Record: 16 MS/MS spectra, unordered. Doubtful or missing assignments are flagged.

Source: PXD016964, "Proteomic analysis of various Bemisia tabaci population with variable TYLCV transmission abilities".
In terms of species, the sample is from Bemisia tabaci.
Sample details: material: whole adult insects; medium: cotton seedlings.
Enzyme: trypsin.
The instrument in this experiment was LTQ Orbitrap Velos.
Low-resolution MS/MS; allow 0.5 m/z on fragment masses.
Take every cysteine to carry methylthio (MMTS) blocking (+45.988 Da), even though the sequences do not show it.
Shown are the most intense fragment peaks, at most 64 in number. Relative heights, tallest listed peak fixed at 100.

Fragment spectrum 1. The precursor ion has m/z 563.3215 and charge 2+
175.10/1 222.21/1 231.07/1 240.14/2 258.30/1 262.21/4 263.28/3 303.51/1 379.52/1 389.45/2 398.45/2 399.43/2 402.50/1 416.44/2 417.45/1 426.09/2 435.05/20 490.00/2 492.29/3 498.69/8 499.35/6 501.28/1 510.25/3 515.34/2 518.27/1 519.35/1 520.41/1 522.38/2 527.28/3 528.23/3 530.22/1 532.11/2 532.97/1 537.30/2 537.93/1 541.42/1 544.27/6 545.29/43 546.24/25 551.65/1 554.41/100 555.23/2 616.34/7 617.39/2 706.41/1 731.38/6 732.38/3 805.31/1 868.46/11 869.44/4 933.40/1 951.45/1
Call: EKHDTLVKR (confidence 99%)
Molecular formula: C48H84N16O15
Matched peaks: 616.34 y5+, 731.38 y6+, 868.46 y7+, 435.05 y7++, 498.69 y8++, 510.25 b4+, 240.14 b2-H2O+, 492.29 b4-H2O+, 554.41 precursor-H2O++, 617.39 y5+ 13C, 732.38 y6+ 13C, 869.44 y7+ 13C

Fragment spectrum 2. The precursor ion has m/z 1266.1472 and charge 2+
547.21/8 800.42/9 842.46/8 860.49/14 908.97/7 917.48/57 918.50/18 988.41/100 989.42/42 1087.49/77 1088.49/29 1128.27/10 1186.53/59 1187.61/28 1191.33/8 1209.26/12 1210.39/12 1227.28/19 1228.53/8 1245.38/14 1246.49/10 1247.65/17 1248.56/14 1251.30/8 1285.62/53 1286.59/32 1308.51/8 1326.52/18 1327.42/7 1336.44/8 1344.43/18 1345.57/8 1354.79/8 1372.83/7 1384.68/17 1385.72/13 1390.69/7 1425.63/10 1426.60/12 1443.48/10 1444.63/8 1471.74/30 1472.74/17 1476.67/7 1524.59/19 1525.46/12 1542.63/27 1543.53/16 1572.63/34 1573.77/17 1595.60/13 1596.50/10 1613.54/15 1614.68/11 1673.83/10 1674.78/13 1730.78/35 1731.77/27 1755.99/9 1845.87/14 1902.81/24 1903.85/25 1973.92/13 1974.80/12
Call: unidentified

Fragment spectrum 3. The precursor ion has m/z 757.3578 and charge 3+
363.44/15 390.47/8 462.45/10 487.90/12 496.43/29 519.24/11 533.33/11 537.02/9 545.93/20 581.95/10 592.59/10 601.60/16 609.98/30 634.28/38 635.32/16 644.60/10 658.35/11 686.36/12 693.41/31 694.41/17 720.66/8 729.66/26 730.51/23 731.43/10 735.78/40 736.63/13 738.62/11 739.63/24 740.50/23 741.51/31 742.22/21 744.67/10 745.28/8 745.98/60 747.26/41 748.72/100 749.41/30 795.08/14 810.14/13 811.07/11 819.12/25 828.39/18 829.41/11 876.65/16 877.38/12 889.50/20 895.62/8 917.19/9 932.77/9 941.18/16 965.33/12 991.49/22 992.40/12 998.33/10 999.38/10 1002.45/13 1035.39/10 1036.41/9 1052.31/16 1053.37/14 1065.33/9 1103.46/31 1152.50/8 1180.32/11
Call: unidentified

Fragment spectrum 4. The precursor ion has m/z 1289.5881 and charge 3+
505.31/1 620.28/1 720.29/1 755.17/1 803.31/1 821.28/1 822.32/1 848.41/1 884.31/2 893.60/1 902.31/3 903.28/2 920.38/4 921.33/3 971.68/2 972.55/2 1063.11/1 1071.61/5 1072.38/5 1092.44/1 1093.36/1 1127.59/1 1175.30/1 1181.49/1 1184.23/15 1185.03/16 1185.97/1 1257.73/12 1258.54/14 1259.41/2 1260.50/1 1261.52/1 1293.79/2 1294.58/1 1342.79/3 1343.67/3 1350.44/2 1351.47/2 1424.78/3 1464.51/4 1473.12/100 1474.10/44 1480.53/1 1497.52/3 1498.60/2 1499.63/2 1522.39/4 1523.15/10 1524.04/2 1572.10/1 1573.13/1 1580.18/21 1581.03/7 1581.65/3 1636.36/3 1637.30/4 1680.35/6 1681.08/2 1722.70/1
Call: no reliable match

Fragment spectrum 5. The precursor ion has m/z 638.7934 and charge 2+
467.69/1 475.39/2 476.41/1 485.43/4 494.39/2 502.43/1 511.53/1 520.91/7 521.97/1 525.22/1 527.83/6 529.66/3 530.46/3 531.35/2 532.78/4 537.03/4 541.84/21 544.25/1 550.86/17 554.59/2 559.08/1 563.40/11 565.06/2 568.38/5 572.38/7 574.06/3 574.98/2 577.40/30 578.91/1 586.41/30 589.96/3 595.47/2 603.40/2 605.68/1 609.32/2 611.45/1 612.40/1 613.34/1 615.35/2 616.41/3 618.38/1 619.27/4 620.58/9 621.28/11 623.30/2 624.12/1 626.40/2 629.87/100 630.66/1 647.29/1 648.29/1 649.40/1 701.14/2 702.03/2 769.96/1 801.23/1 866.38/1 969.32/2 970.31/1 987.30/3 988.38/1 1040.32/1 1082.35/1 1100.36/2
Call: ESGHKDFGEIAS (confidence 95%)
Molecular formula: C54H81N15O21
Matched peaks: 987.30 b9+, 550.86 b10++, 586.41 b11++, 969.32 b9-H2O+, 541.84 b10-H2O++, 577.40 b11-H2O++, 629.87 precursor-H2O++, 988.38 b9+ 13C

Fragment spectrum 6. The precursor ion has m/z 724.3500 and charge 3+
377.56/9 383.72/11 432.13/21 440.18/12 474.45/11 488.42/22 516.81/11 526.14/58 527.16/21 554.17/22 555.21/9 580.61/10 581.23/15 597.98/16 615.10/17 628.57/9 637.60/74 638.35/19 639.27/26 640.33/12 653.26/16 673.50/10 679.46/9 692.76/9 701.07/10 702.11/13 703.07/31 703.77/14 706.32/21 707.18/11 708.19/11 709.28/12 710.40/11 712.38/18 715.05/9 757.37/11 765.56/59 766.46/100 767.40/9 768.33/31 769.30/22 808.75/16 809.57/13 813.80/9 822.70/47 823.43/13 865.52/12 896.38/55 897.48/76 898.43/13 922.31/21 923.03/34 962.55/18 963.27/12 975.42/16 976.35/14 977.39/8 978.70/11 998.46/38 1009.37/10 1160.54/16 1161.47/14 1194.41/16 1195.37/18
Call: no confident match

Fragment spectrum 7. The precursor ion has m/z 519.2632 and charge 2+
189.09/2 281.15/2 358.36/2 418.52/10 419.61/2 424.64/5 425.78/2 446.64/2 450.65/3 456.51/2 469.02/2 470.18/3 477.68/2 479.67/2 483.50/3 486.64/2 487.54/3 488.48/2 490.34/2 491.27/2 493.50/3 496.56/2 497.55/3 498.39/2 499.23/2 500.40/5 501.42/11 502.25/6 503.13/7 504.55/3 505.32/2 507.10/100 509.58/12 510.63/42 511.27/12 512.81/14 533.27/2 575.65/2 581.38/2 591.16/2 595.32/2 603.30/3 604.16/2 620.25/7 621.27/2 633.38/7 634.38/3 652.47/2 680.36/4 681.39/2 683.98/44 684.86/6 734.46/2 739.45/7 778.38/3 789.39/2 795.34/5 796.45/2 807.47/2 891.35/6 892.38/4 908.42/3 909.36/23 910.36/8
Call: KNDFDSALK (confidence 85%); else another sequence or form (confidence 15%)
Molecular formula: C45H72N12O16
Matched peaks: 680.36 y6+, 795.34 y7+, 909.36 y8+, 620.25 b5+, 603.30 b5-NH3+, 510.63 precursor-H2O++, 621.27 b5+ 13C, 681.39 y6+ 13C, 796.45 y7+ 13C, 910.36 y8+ 13C

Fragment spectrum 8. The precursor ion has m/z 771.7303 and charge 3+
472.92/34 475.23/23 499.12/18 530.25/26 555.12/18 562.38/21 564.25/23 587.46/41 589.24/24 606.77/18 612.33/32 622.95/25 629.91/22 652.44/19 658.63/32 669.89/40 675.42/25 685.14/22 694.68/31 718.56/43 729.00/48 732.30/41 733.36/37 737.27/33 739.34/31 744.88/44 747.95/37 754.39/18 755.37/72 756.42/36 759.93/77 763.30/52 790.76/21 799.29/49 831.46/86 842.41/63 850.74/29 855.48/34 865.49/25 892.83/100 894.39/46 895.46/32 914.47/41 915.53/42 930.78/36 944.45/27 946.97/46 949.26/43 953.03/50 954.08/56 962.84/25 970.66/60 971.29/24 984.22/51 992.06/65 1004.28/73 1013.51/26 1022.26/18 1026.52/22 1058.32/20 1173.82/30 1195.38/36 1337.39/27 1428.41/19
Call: no reliable match

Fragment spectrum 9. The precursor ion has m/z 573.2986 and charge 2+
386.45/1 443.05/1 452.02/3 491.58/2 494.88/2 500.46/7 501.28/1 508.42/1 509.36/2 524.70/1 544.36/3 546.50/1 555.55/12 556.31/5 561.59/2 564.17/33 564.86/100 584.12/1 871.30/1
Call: QDENDKLRK (confidence 70%); else another sequence or form (confidence 30%)
Matched peaks: 544.36 y4+, 452.02 y7++, 509.36 y8++, 564.17 precursor-H2O++

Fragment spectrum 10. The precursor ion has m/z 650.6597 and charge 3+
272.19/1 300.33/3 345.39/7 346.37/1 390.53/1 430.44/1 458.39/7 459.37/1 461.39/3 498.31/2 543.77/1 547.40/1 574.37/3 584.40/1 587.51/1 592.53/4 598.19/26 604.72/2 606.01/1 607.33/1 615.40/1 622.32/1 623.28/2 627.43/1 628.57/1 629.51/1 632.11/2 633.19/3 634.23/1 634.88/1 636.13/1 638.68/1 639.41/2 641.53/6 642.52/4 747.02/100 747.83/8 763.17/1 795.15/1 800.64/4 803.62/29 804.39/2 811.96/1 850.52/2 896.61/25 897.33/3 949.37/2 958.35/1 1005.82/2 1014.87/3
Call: SAWLPNTGLHYYPFQR (confidence 85%); else another sequence or form (confidence 15%)
Molecular formula: C93H128N24O23
Matched peaks: 641.53 y10++, 747.02 y12++, 498.31 y12+++, 803.62 y13++, 896.61 y14++, 598.19 y14+++, 345.39 b3+, 458.39 b4+, 459.37 b4+ 13C

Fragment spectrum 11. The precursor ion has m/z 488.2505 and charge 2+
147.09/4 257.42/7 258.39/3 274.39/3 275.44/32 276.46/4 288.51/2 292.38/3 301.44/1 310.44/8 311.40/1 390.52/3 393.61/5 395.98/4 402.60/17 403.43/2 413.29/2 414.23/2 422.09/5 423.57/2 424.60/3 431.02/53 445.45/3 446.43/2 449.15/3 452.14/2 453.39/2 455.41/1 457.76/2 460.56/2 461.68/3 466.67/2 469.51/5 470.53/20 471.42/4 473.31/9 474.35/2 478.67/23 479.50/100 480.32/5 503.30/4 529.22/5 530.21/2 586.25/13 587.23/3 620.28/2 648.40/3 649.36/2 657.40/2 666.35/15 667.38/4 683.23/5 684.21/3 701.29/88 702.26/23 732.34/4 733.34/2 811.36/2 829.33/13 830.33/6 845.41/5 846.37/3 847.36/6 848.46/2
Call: DGHYIDKK (confidence 98%)
Molecular formula: C43H66N12O14
Matched peaks: 147.09 y1+, 275.44 y2+, 503.30 y4+, 666.35 y5+, 402.60 y6++, 431.02 y7++, 473.31 b4+, 586.25 b5+, 701.29 b6+, 829.33 b7+, 648.40 y5-H2O+, 683.23 b6-H2O+, 811.36 b7-H2O+, 479.50 precursor-H2O++, 474.35 b4+ 13C, 587.23 b5+ 13C, 667.38 y5+ 13C, 684.21 b6-H2O+ 13C, 702.26 b6+ 13C, 830.33 b7+ 13C

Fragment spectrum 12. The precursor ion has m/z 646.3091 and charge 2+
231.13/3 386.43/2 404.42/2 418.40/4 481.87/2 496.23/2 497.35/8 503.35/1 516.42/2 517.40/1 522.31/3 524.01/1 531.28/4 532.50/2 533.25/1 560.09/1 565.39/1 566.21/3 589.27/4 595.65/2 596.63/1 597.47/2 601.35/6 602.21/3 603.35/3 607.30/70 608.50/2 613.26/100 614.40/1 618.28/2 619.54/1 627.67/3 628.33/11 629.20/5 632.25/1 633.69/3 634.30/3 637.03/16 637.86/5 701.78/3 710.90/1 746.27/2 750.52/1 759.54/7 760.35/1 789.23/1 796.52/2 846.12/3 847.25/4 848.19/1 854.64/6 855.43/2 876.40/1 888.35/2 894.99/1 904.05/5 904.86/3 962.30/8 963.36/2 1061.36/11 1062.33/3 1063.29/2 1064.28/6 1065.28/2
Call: TEVDTNEVEQK (confidence 85%); else another sequence or form (confidence 15%)
Molecular formula: C52H86N14O24
Matched peaks: 746.27 y6+, 847.25 y7+, 962.30 y8+, 1061.36 y9+, 531.28 y9++, 231.13 b2+, 637.03 precursor-H2O++, 848.19 y7+ 13C, 963.36 y8+ 13C, 1062.33 y9+ 13C

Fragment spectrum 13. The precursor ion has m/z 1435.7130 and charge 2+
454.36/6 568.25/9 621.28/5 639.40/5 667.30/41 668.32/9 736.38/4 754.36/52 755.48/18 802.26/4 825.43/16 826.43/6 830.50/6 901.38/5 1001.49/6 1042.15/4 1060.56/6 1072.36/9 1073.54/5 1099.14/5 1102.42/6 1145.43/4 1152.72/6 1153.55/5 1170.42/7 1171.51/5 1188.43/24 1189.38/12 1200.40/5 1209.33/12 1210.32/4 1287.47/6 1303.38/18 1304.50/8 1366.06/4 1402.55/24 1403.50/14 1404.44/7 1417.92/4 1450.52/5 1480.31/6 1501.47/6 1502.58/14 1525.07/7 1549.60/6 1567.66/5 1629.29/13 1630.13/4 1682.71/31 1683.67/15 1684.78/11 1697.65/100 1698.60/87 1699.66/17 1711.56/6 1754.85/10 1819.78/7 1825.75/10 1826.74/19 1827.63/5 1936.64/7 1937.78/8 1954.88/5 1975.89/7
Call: no confident match

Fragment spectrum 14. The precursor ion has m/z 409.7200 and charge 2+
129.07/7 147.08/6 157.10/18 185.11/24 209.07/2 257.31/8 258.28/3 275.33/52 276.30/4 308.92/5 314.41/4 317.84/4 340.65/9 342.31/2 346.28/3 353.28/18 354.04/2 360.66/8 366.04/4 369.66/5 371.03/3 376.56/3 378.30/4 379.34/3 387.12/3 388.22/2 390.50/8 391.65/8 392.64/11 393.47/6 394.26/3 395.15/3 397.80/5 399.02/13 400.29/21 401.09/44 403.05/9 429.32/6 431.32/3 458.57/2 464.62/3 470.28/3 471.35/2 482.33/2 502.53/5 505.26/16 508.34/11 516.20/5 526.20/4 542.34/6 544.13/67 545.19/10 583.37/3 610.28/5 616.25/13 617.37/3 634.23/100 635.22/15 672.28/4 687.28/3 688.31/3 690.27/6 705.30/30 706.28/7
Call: LAEDDKK (confidence 85%); else another sequence or form (confidence 15%)
Molecular formula: C34H59N9O14
Matched peaks: 147.08 y1+, 275.33 y2+, 505.26 y4+, 634.23 y5+, 705.30 y6+, 353.28 y6++, 185.11 b2+, 429.32 b4+, 544.13 b5+, 672.28 b6+, 616.25 y5-H2O+, 687.28 y6-H2O+, 526.20 b5-H2O+, 157.10 a2+, 401.09 precursor-H2O++, 545.19 b5+ 13C, 635.22 y5+ 13C, 706.28 y6+ 13C

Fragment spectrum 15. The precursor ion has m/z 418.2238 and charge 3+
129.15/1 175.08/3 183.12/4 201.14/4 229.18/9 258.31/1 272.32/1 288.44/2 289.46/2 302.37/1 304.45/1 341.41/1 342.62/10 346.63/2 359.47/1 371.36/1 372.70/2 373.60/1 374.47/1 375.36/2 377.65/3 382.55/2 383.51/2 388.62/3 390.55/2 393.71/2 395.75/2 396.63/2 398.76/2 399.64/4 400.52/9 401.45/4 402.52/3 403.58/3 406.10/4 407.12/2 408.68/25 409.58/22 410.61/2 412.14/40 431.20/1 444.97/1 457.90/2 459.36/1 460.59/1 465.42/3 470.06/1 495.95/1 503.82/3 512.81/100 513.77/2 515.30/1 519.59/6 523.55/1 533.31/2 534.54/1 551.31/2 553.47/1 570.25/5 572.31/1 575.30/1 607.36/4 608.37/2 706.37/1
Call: no peptide assigned

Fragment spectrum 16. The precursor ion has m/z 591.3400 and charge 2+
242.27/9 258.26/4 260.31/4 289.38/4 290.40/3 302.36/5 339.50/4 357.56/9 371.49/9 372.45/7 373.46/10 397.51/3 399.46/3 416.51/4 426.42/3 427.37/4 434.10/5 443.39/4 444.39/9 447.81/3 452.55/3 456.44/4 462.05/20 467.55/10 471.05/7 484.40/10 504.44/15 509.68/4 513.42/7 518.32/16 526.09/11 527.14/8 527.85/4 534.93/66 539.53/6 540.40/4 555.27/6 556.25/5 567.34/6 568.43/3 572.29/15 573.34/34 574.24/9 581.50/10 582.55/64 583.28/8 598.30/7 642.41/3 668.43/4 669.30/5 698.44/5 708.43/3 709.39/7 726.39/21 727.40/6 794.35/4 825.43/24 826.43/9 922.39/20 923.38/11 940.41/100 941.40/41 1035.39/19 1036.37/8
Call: IKDVQNSHIK (confidence 90%)
Molecular formula: C51H88N16O16
Matched peaks: 260.31 y2+, 484.40 y4+, 598.30 y5+, 726.39 y6+, 825.43 y7+, 940.41 y8+, 534.93 y9++, 242.27 b2+, 456.44 b4+, 698.44 b6+, 922.39 b8+, 1035.39 b9+, 518.32 b9++, 708.43 y6-H2O+, 709.39 y6-NH3+, 567.34 b5-NH3+, 582.55 precursor-H2O++, 727.40 y6+ 13C, 826.43 y7+ 13C, 923.38 b8+ 13C, 941.40 y8+ 13C, 1036.37 b9+ 13C